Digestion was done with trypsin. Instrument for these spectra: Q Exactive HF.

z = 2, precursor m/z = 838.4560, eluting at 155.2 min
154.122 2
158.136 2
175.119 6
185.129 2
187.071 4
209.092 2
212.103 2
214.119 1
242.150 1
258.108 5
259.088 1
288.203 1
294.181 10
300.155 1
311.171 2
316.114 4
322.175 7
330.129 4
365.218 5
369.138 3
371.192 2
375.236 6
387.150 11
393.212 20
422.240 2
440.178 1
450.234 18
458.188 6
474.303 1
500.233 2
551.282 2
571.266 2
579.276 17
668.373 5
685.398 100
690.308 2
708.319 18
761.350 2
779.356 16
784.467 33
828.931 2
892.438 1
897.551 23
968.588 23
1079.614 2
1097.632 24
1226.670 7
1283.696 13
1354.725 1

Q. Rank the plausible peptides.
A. (pyro)-QPIAGEEALVPNVSLR - 0.99

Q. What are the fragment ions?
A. 175.119 y1 | 185.129 IA internal | 187.071 GE internal | 209.092 b2 | 212.103 PN internal | 214.119 NV internal | 242.150 IAG internal | 258.108 AGE internal | 288.203 y2 | 294.181 a3 | 311.171 VPN internal | 316.114 GEE internal | 322.175 b3 | 330.129 EEA internal | 365.218 a4 | 371.192 IAGE internal | 375.236 y3 | 387.150 AGEE internal | 393.212 b4 | 422.240 a5 | 450.234 b5 | 474.303 y4 | 551.282 a6 | 579.276 b6 | 668.373 y6-17 | 685.398 y6 | 690.308 b7-18 | 708.319 b7 | 761.350 b8-18 | 779.356 b8 | 784.467 y7 | 892.438 b9 | 897.551 y8 | 968.588 y9 | 1079.614 y10-18 | 1097.632 y10 | 1226.670 y11 | 1283.696 y12 | 1354.725 y13

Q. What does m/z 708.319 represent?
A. The ion b7 gives the peak at m/z 708.319; it corresponds to the first 7 residues (QPIAGEE), charge 1+.

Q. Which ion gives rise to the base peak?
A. m/z 685.398, ion y6, the last 6 residues (PNVSLR), charge 1+.

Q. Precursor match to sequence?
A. The theoretical m/z is 838.4543, which gives an error of +2.0 ppm.